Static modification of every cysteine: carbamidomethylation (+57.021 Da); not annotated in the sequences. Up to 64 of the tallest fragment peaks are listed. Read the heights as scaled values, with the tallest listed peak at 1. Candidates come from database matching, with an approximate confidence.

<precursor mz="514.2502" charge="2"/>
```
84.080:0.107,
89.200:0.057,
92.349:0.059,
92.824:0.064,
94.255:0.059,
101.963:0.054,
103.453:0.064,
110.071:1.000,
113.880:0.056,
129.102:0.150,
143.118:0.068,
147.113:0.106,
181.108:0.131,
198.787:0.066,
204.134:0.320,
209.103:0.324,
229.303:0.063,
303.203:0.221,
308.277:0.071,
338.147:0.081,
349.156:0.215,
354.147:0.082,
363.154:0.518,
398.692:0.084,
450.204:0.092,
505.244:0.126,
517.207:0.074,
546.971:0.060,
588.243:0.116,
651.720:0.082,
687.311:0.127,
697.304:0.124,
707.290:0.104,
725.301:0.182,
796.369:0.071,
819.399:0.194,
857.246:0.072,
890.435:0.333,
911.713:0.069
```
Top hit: HAEYSHVGK
Est. probability: 99%
Molecular formula: C45H66N14O14 | Cleavages seen: 7 of 8
Assigned peaks:
```
84.080:0.107 Imm-K-NH3,
89.200:0.057 unknown,
92.349:0.059 unknown,
92.824:0.064 unknown,
94.255:0.059 unknown,
101.963:0.054 unknown,
103.453:0.064 unknown,
110.071:1.000 Imm-H,
113.880:0.056 unknown,
129.102:0.150 y1-H2O,
143.118:0.068 unknown,
147.113:0.106 y1,
181.108:0.131 a2,
198.787:0.066 unknown,
204.134:0.320 y2,
209.103:0.324 b2,
229.303:0.063 unknown,
303.203:0.221 y3,
308.277:0.071 unknown,
338.147:0.081 b3,
349.156:0.215 unknown,
354.147:0.082 b6-H2O++,
363.154:0.518 b6++,
398.692:0.084 unknown,
450.204:0.092 unknown,
505.244:0.126 precursor-H2O++,
517.207:0.074 internal EYSH,
546.971:0.060 unknown,
588.243:0.116 b5,
651.720:0.082 unknown,
687.311:0.127 unknown,
697.304:0.124 a6,
707.290:0.104 b6-H2O,
725.301:0.182 b6,
796.369:0.071 unknown,
819.399:0.194 y7,
857.246:0.072 unknown,
890.435:0.333 y8,
911.713:0.069 unknown
```

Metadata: The sample analysed here came from Prevotella intermedia ATCC 25611 = DSM 20706. Conditions of this sample: strain: ATCC 25611; medium: brain-heart infusion and tryptic soy broth with hemin, vitamin K and cysteine; time: 24 h growth. Digestion: trypsin. Mass spectrometer: Orbitrap Fusion Lumos.